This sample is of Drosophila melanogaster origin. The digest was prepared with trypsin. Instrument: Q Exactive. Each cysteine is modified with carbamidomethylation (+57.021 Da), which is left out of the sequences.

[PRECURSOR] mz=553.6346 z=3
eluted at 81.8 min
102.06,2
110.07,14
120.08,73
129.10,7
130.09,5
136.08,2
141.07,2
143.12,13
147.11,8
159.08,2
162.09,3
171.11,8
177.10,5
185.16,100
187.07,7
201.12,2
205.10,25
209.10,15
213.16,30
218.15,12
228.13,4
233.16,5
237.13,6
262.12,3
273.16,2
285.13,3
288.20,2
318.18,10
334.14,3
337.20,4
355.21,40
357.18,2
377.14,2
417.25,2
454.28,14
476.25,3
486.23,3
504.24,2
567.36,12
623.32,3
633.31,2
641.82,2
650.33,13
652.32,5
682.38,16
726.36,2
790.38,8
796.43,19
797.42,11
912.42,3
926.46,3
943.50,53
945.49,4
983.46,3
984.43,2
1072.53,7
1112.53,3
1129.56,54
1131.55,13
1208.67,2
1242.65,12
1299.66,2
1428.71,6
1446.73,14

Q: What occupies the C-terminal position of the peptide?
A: Lysine (K).

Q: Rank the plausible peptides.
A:
1. VIFGLGEFNDLVHAK - high, 99%

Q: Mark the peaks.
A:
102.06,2 immonium E
110.07,14 immonium H
120.08,73 immonium F
129.10,7 y1-H2O
130.09,5 y1-NH3
136.08,2 n/a
141.07,2 n/a
143.12,13 int GL-CO
147.11,8 y1
159.08,2 int GE-CO
162.09,3 n/a
171.11,8 int GL
177.10,5 int FG-CO
185.16,100 a2
187.07,7 int GE
201.12,2 y2-NH3
205.10,25 int FG
209.10,15 int HA
213.16,30 b2
218.15,12 y2
228.13,4 int GLG
233.16,5 n/a
237.13,6 int VH
262.12,3 int FN
273.16,2 n/a
285.13,3 n/a
288.20,2 n/a
318.18,10 int IFG
334.14,3 int GEF
337.20,4 y3-H2O
355.21,40 y3
357.18,2 int GLGE
377.14,2 int FND
417.25,2 b4
454.28,14 y4
476.25,3 n/a
486.23,3 n/a
504.24,2 n/a
567.36,12 y5
623.32,3 n/a
633.31,2 n/a
641.82,2 y12-NH3(2+)
650.33,13 y12(2+)
652.32,5 n/a
682.38,16 y6
726.36,2 n/a
790.38,8 n/a
796.43,19 y7
797.42,11 n/a
912.42,3 n/a
926.46,3 n/a
943.50,53 y8
945.49,4 n/a
983.46,3 n/a
984.43,2 n/a
1072.53,7 y9
1112.53,3 y10-NH3
1129.56,54 y10
1131.55,13 n/a
1208.67,2 n/a
1242.65,12 y11
1299.66,2 y12
1428.71,6 y13-H2O
1446.73,14 y13

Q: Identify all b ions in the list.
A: b2 and b4.

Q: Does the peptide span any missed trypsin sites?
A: No missed sites.

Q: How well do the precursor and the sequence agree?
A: theoretical_mz=553.6349; error=-0.5 ppm.